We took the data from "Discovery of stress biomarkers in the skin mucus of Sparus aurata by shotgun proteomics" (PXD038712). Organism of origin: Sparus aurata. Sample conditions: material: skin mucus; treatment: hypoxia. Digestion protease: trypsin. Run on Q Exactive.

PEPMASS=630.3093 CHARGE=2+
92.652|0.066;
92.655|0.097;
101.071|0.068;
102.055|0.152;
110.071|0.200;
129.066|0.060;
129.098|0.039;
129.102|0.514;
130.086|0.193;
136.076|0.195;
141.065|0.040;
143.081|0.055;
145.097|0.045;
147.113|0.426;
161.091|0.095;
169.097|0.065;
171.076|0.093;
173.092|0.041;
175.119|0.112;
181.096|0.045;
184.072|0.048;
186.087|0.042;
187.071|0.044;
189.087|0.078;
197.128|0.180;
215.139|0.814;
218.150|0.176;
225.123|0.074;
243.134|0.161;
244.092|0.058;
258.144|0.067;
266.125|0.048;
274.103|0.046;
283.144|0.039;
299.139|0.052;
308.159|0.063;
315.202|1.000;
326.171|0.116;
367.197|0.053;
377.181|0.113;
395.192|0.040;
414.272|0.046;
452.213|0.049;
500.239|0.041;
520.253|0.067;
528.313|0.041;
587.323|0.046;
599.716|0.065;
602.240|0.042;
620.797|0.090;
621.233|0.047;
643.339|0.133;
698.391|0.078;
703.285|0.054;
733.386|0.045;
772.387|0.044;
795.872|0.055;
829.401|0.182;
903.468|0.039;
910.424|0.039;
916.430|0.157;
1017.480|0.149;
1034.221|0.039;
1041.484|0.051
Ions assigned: {"y1": 147.113, "y2": 218.150, "y3": 315.202, "y4": 414.272, "y5": 528.313, "y6": 643.339, "y7": 772.387, "y8": 829.401, "y9": 916.430, "y10": 1017.480, "b2": 243.134, "y1-18": 129.102, "y1-17": 130.086, "y10-18^2+": 500.239, "b2-18": 225.123, "b3-18": 326.171, "a1": 102.055, "a2": 215.139, "internal TS-28": 161.091, "internal PA": 169.097, "internal TS-18": 171.076, "internal GE": 187.071, "internal TS": 189.087, "internal VP": 197.128, "internal SGE": 274.103}
Proposed peptides: {"ELTSGEDNVPAK": 0.99}
Mods: none
Monoisotopic mass: 1258.6041 Da
Matched intensity: 67%
Bonds covered: 10 of 11
Neutral mass: 1258.604 Da